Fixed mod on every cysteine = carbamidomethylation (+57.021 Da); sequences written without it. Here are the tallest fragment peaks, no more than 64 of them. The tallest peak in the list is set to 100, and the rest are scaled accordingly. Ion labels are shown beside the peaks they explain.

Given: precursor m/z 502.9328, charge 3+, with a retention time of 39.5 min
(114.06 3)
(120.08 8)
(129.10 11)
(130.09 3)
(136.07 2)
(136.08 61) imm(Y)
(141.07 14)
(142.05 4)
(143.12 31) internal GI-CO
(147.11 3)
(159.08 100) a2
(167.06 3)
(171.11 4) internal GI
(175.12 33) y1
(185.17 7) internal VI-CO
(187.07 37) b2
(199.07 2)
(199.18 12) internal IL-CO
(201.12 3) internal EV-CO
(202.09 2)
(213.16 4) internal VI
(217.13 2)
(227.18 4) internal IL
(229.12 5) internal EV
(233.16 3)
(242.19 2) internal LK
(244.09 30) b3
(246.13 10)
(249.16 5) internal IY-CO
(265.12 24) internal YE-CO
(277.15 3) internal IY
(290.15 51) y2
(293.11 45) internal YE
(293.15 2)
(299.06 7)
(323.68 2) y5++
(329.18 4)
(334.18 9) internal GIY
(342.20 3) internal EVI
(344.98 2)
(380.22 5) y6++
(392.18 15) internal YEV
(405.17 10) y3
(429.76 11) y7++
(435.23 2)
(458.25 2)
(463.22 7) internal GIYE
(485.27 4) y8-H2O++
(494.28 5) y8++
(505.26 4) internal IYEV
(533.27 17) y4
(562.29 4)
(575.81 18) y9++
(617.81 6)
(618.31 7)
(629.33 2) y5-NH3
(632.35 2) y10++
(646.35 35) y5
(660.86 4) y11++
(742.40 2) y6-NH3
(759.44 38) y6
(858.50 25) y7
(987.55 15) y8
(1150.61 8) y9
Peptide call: DAGIYEVILKDDR
Estimated confidence: 0.99
Mods: none; Monoisotopic mass: 1505.7726 Da; Error: +2.6 ppm; Share of listed intensity explained: 87%; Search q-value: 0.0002; Precursor neutral mass: 1505.777 Da

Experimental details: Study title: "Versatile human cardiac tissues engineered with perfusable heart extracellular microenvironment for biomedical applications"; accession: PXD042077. The sample was sourced from Sus scrofa domesticus. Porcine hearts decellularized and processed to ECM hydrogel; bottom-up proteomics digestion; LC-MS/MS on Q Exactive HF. Sample conditions: material: decellularized heart extracellular matrix hydrogel. Digestion protease: trypsin. Spectra were recorded on Q Exactive HF using HCD fragmentation.